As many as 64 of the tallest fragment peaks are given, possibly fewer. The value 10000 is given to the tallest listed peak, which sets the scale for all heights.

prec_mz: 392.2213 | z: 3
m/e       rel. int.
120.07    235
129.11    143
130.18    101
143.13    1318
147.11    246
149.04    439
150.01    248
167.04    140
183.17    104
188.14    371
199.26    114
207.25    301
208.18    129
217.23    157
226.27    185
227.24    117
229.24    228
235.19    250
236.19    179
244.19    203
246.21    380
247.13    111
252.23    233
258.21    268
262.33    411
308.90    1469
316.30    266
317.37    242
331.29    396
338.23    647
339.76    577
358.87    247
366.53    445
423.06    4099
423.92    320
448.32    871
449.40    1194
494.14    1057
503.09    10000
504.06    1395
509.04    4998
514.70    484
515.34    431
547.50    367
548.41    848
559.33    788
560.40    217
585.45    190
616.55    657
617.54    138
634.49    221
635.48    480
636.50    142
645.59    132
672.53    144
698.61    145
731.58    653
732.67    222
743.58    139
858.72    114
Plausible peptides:
  (cam)-IC(cam)LDILKDK - very likely, 90%
Monoisotopic mass: 1173.6427 Da; Error: -0.6 ppm; Share of listed intensity explained: 56%; Bonds covered: 6 of 8; Protein: Ubiquitin-conjugating enzyme E2 N (UBE2N, P61088); Location: 86-94; Order taken from the database: L6-K7, D8-K9
Annotation:
| m/z | ion |
|---|---|
| 143.13 | a1 |
| 252.23 | y4(2+) |
| 262.33 | y2 |
| 308.90 | y5(2+) |
| 331.29 | b2 |
| 366.53 | y6(2+) |
| 423.06 | y7(2+) |
| 448.32 | b7-H2O(2+) |
| 494.14 | y8-H2O(2+) |
| 503.09 | y8(2+) |
| 559.33 | b4 |
| 560.40 | b4 13C |
| 616.55 | y5 |
| 617.54 | y5 13C |
| 731.58 | y6 |
| 732.67 | y6 13C |

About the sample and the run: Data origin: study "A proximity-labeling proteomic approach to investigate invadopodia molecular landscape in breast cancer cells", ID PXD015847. The biological material was derived from Homo sapiens. Sample conditions: strain: MDA-MB-231; material: cells; extract: avidin pulldown of biotinylated proteins. The digestion used trypsin. Analysis was carried out on LTQ Orbitrap Velos. Low-resolution MS/MS; allow 0.5 m/z on fragment masses.